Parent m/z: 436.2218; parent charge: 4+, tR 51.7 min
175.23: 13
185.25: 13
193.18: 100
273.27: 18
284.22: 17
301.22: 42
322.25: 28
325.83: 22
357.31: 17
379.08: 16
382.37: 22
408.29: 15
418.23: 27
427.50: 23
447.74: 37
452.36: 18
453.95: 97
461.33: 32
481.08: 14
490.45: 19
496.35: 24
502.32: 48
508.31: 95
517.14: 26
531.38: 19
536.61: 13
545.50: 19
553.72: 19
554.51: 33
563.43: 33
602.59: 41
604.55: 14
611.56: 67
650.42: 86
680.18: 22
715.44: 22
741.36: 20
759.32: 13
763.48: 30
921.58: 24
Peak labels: y1 +R = 175.23; y2 +F = 322.25; y4 +KI = 563.43; y5 +S = 650.42; y5²⁺ = 325.83; y6 +L = 763.48; y6²⁺ = 382.37; y8 +GT = 921.58; y8²⁺ = 461.33; y10²⁺ +GQ = 553.72; y11²⁺ +D = 611.56; y12²⁺ +H = 680.18; y12³⁺ = 453.95; y13³⁺ +Y = 508.31; b9²⁺ = 490.45; y3-NH3 = 418.23; y8-H2O²⁺ = 452.36; a2 = 193.18
Potential peptides:
1. GYYHDGQGTLSKIFR 99%
Formula: C79H116N22O23
Calculated mass: 1740.8584 Da
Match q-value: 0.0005
Protein match: Myelin basic protein (MBP, A0ABM5GB13)
Protein positions: 335-349
Protein's organism: Pogona vitticeps
Neutral mass: 1740.858 Da
Order not shown by the fragments: G1-Y2, G6-Q7, G8-T9, K12-I13

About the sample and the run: Sample origin: Pogona vitticeps. Protease for the digest: trypsin. Instrument used: Orbitrap Fusion Lumos. The fragment scans are low resolution (about ±0.5 m/z).